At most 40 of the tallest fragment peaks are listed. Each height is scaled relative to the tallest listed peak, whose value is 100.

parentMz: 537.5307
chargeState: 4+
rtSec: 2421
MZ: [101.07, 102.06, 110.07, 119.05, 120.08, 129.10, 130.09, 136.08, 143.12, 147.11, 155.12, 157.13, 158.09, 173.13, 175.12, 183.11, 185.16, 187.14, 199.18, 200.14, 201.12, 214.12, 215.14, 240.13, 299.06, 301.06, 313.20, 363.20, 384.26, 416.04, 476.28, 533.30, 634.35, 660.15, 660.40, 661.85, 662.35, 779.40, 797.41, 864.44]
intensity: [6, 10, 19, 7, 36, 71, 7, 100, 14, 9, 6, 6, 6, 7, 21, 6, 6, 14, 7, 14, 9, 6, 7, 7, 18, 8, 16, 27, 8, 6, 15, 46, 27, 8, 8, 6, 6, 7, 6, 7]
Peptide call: KAAITSYEKSDGVYTGLSTR
Match probability: 0.90
Modified residues: none
Calculated monoisotopic mass: 2146.0906 Da
Precursor mass error: +1.4 ppm
Source protein: High affinity immunoglobulin epsilon receptor subunit gamma (FCER1G, P30273)
Protein's organism: Homo sapiens
Residues the ladder does not order: K1-A2, A3-I4, T5-E8, K9-V13, S18-T19
Peak assignments: 175.12 [y1]; 363.20 [y3]; 476.28 [y4]; 533.30 [y5]; 634.35 [y6]; 797.41 [y7]; 200.14 [b2]; 384.26 [b4]; 864.44 [b8]; 158.09 [y1-NH3]; 779.40 [y7-H2O]; 183.11 [b2-NH3]; 173.13 [int. LS-CO]; 187.14 [int. IT-CO]; 201.12 [int. LS]; 215.14 [int. IT]; 102.06 [immonium E]; 136.08 [immonium Y]

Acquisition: Organism: Homo sapiens. The study maps proteome changes in primary human peripheral blood mononuclear cells after inflammatory stimulation and after additional treatment with the anti-inflammatory drug dexamethasone. This dataset holds only the cytoplasmic protein fractions of stimulated, dexamethasone-treated cells from three donors, each measured in several runs. Cytoplasmic protein fraction of PBMCs, tryptic digest, shotgun LC-MS/MS on a Q Exactive. Experimental condition: material: peripheral blood mononuclear cells; treatment: inflammatory stimulation plus dexamethasone; extract: cytoplasmic proteins. Peptides were produced with trypsin as the protease. Peptides were fragmented with HCD.